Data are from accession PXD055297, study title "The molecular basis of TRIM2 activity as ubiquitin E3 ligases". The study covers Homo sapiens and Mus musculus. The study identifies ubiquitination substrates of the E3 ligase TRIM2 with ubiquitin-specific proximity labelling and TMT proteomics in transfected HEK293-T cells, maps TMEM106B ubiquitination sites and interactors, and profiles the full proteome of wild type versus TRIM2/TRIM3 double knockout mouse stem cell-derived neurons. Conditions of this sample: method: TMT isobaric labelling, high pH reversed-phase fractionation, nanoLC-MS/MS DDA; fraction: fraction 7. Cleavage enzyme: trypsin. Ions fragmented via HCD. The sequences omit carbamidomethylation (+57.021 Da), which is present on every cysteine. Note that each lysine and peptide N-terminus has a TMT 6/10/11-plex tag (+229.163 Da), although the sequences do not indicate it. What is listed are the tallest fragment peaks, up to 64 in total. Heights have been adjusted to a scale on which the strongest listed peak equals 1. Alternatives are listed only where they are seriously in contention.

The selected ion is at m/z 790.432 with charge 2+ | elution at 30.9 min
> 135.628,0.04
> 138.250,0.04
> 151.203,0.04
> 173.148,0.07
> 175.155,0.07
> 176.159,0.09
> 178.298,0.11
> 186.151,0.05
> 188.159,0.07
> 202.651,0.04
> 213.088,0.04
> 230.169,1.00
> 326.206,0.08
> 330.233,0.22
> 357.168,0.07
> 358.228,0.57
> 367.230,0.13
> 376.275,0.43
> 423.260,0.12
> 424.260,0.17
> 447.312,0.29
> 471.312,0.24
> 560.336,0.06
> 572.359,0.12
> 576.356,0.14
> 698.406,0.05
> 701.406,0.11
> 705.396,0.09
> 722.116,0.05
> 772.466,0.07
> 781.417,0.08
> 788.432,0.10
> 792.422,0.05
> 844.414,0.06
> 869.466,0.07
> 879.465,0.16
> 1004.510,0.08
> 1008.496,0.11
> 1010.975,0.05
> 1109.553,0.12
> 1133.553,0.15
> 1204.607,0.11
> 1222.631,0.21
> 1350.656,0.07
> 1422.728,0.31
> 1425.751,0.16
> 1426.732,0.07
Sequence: QLTESSEEAK
Est. probability: 99%
Modifications: only the fixed ones
Molecular formula: C61[13C]8H116N14[15N]2O25
Explained intensity: 66%
Cleavages seen: 9 of 9
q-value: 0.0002
Organism: Mus musculus
Neutral mass: 1578.849 Da
Explained peaks: 230.169 tag ion, 330.233 a1, 358.228 b1, 376.275 y1, 447.312 y2, 471.312 b2, 572.359 b3, 576.356 y3, 701.406 b4, 705.396 y4, 781.417 precursor-H2O 2+, 788.432 b5, 792.422 y5, 879.465 y6, 1004.510 b7, 1008.496 y7, 1109.553 y8, 1133.553 b8, 1204.607 b9, 1222.631 y9